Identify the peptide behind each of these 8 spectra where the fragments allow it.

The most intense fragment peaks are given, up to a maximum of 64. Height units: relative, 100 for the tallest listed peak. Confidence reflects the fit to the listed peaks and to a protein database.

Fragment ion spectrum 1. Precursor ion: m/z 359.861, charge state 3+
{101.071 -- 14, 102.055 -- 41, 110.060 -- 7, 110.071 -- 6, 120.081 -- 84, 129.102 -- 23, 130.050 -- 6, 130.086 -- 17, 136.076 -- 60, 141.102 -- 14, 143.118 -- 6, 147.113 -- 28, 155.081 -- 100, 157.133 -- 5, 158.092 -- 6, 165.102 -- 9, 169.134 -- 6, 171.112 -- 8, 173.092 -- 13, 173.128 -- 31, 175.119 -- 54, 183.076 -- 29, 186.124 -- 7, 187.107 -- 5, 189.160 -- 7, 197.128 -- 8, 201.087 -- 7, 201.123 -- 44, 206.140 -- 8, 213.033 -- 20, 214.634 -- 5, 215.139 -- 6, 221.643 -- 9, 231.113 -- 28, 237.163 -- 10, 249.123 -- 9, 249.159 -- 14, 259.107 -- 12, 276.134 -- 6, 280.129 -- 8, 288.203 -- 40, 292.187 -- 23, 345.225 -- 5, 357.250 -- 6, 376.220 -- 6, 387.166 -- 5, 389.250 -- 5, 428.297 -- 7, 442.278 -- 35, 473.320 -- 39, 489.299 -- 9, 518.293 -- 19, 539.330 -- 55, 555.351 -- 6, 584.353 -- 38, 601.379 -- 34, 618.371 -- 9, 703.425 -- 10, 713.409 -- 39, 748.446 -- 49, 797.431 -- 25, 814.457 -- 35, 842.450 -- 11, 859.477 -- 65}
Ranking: {"EAEFQK[Carbamidomethyl]LR": "more likely than not"}
Ions assigned:
- imm. Q, 101.071
- a1, 102.055
- imm. F, 120.081
- y1-NH3, 158.092
- a2, 173.092
- y1, 175.119
- b2-H2O, 183.076
- b2, 201.087
- y3++, 237.163
- y2, 288.203
- y3, 473.320
- y4-NH3, 584.353
- y4, 601.379
- y5, 748.446
- y6-H2O, 859.477

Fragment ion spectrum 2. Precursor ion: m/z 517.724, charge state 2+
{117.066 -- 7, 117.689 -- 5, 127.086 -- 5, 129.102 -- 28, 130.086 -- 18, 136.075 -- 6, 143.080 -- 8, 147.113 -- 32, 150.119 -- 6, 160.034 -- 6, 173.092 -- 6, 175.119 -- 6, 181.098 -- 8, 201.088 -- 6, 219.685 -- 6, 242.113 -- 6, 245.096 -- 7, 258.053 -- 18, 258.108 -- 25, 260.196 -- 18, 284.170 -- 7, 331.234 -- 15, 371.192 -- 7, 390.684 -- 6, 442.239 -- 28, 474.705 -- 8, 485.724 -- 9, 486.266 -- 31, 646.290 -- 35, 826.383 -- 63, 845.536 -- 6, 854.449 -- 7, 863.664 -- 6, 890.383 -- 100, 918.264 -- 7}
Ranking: {"SGPM[Oxidation]GM[Oxidation]P[Oxidation]GPR": "about even", "SGP[Oxidation]MGM[Oxidation]P[Oxidation]GPR": "less likely"}
Too few site-determining ions to place the modification firmly.
Ions assigned, taking the likeliest candidate:
- a2, 117.066
- y1, 175.119
- b3, 242.113
- y4, 442.239
- p-CH4SO++, 485.724
- y6, 646.290
- y8-CH4SO, 826.383
- y8, 890.383

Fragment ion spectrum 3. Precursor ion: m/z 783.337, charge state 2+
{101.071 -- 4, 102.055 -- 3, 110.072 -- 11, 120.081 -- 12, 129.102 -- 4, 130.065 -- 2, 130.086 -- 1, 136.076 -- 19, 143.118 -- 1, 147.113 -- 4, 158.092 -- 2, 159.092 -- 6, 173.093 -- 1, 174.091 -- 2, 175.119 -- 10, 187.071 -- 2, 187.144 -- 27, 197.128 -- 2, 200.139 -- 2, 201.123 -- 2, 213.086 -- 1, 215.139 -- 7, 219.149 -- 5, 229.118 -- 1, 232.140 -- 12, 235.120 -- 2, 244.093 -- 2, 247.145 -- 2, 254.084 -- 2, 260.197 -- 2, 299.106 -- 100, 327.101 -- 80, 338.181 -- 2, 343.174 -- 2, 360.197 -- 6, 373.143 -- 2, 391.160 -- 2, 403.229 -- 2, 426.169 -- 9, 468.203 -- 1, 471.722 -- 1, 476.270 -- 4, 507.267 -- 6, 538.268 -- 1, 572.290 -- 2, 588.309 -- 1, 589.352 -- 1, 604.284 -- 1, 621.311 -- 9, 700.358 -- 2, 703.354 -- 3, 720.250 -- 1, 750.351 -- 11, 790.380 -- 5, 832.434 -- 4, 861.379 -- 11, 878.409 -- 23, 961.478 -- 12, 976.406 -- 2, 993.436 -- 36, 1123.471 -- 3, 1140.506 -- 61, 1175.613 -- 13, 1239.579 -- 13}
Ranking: {"M[Dioxidation]YVFDQENFQGR": "more likely than not"}
Ions assigned:
- imm. Q, 101.071
- imm. E, 102.055
- imm. F, 120.081
- imm. Y, 136.076
- y1-NH3, 158.092
- y1, 175.119
- internal VF-CO, 219.149
- y2, 232.140
- internal DQ, 244.093
- internal VF, 247.145
- a2, 299.106
- b2, 327.101
- y3-NH3, 343.174
- y3, 360.197
- internal FDQ, 391.160
- b3, 426.169
- y4, 507.267
- y5-NH3, 604.284
- y5, 621.311
- y6, 750.351
- y7-NH3, 861.379
- y7, 878.409
- y8-NH3, 976.406
- y8, 993.436
- y9-NH3, 1123.471
- y9, 1140.506
- y10, 1239.579

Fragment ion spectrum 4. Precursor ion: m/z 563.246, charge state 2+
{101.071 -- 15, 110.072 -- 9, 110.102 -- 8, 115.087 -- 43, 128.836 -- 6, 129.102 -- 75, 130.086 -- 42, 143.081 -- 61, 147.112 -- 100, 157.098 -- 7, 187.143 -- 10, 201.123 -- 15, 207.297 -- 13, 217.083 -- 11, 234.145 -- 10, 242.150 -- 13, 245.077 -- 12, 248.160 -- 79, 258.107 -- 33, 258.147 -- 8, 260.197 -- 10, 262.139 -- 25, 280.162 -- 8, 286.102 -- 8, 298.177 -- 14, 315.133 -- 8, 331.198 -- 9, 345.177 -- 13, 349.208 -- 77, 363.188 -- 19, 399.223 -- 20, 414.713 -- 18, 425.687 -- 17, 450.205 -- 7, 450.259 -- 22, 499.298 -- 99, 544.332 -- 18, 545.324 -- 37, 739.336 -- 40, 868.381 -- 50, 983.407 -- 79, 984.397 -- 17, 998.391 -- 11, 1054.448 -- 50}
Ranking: {"AADESERGM[Dioxidation]K": "highly likely"}
Modified residues: dioxidation on M9
Ions assigned:
- a2, 115.087
- y1-H2O, 129.102
- y1-NH3, 130.086
- b2, 143.081
- y1, 147.112
- internal ES, 217.083
- internal DE, 245.077
- b3, 258.107
- y7-H2O++, 425.687
- y6, 739.336
- y7, 868.381
- y8, 983.407
- y9, 1054.448

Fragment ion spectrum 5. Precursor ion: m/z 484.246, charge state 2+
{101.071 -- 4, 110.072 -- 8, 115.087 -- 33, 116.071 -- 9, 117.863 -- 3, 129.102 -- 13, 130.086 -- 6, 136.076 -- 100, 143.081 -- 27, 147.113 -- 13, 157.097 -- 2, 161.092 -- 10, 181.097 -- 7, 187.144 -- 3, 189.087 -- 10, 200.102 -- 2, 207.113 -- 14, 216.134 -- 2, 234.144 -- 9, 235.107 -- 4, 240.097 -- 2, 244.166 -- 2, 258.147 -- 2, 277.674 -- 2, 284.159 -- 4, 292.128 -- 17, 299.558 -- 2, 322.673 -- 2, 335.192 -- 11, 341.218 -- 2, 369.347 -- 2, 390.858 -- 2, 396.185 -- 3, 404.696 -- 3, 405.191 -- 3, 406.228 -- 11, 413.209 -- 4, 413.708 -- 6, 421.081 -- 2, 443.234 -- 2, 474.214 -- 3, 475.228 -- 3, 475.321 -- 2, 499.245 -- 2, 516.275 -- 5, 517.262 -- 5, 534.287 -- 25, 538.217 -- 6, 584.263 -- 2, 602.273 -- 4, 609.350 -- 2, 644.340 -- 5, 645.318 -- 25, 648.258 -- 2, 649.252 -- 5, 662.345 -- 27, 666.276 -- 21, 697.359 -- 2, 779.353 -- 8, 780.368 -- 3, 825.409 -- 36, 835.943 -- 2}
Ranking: {"AAYQQATSK": "almost certain"}
Modified residues: none
Ions assigned:
- imm. Q, 101.071
- a2, 115.087
- y1-H2O, 129.102
- y1-NH3, 130.086
- imm. Y, 136.076
- b2, 143.081
- y1, 147.113
- internal TS-CO, 161.092
- internal TS, 189.087
- internal QA, 200.102
- internal AY-CO, 207.113
- y2-H2O, 216.134
- y2, 234.144
- internal AY, 235.107
- internal YQ, 292.128
- y6-H2O++, 322.673
- y3, 335.192
- y7-NH3++, 404.696
- y4, 406.228
- y7++, 413.209
- y5-H2O, 516.275
- y5-NH3, 517.262
- y5, 534.287
- y6-H2O, 644.340
- y6-NH3, 645.318
- y6, 662.345
- y7, 825.409

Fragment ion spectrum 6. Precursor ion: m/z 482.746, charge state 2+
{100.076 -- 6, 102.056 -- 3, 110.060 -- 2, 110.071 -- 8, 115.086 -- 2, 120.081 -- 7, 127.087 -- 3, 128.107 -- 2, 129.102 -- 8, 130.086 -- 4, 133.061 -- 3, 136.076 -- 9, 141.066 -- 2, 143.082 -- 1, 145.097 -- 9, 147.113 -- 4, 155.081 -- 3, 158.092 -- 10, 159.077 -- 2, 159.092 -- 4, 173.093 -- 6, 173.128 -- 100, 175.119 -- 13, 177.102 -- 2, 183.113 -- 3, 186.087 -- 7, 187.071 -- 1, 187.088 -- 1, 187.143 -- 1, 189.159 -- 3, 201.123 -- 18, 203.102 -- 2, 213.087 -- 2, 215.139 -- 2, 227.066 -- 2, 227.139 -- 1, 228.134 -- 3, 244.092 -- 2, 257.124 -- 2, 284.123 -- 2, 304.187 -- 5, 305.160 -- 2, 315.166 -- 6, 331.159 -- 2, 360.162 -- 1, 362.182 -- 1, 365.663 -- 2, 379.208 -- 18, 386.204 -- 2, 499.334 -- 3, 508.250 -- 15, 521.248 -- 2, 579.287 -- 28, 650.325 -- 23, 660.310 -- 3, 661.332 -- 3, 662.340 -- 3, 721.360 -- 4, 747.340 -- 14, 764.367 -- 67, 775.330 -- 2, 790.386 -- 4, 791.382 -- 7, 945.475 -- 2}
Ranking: {"SLNAAEGFR": "almost certain"}
Modified residues: none | Cleavage: one end was not made by the enzyme
Ions assigned:
- imm. E, 102.056
- internal AA-CO, 115.086
- imm. F, 120.081
- internal AA, 143.082
- y1-NH3, 158.092
- internal EG-CO, 159.077
- a2, 173.128
- y1, 175.119
- b2-H2O, 183.113
- internal NA, 186.087
- internal EG, 187.071
- b2, 201.123
- internal LN, 228.134
- internal NAA, 257.124
- y2-NH3, 305.160
- b3, 315.166
- y3-NH3, 362.182
- y3, 379.208
- b4, 386.204
- y4, 508.250
- y5, 579.287
- y6, 650.325
- y7-NH3, 747.340
- y7, 764.367

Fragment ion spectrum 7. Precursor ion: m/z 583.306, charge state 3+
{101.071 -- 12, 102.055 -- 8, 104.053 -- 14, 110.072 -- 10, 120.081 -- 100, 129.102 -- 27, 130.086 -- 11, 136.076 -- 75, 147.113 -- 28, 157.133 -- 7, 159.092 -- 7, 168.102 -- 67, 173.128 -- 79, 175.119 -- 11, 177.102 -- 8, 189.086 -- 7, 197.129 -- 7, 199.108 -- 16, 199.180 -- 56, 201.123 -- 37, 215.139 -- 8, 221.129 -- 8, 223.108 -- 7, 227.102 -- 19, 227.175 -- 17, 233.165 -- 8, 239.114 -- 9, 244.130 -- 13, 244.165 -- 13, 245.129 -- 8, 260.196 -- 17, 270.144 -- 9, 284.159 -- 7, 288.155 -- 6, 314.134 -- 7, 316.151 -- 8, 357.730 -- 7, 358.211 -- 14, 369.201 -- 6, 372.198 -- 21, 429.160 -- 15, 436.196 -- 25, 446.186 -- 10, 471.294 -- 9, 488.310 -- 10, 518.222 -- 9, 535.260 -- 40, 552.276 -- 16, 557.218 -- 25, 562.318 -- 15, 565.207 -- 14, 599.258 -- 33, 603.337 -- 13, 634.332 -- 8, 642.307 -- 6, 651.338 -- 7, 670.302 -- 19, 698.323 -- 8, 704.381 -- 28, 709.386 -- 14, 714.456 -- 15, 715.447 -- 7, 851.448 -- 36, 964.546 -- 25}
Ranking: {"LIPESDQ[Deamidated]IFTDVELK": "more likely than not", "LIPESDQIFTDVELK at M+1": "less likely"}
The 1 Da shift has two readings: isotope or deamidation.
Ions assigned, taking the likeliest candidate:
- imm. E, 102.055
- imm. F, 120.081
- y1-H2O, 129.102
- y1-NH3, 130.086
- y1, 147.113
- a2, 199.180
- b2, 227.175
- y2, 260.196
- internal PES, 314.134
- internal TDV, 316.151
- internal PESD, 429.160
- y4, 488.310
- y5, 603.337
- y6, 704.381
- y7, 851.448
- y8, 964.546

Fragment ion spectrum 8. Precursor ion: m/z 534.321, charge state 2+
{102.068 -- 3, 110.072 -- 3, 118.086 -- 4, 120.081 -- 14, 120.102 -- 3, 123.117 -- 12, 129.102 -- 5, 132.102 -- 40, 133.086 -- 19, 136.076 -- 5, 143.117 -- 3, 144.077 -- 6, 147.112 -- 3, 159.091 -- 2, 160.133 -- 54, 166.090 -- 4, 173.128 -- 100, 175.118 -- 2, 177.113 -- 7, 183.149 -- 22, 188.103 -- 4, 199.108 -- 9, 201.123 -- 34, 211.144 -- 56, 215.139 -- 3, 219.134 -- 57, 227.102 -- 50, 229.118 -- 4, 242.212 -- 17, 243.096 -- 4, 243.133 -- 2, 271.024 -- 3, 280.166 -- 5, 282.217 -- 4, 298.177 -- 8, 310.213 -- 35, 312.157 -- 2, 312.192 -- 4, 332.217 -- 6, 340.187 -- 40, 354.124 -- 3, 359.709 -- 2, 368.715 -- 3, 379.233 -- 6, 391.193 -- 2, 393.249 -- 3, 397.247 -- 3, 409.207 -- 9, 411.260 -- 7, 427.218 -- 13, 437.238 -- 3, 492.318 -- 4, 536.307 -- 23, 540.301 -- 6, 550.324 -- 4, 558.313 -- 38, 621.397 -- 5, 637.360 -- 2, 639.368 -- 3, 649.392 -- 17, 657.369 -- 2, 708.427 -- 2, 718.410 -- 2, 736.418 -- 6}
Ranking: {"SIPLVPELSL": "almost certain"}
Modified residues: none | Cleavage: one end was not made by the enzyme
Ions assigned:
- y1, 132.102
- a2, 173.128
- b2, 201.123
- y2, 219.134
- b3-H2O, 280.166
- b3, 298.177
- internal PLV, 310.213
- y3, 332.217
- internal PEL, 340.187
- b4-H2O, 393.249
- b4, 411.260
- internal PELS, 427.218
- b5-H2O, 492.318
- internal PLVPE, 536.307
- y5-H2O, 540.301
- y5, 558.313
- y6-H2O, 639.368
- internal PLVPEL, 649.392
- a7, 708.427
- b7-H2O, 718.410
- b7, 736.418

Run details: The sample was sourced from Danio rerio. 25 larval heads lysed in LYSE buffer with beads and sonication; iST kit (PreOmics) digestion; C18 nano-LC (Ultimate 3000 RSLCnano) on Q Exactive, HCD; MaxQuant label-free quantification. Enzymatic digestion was performed using trypsin. The spectra were recorded on Q Exactive. Charge deconvolution was applied to those fragments whose charge was readable.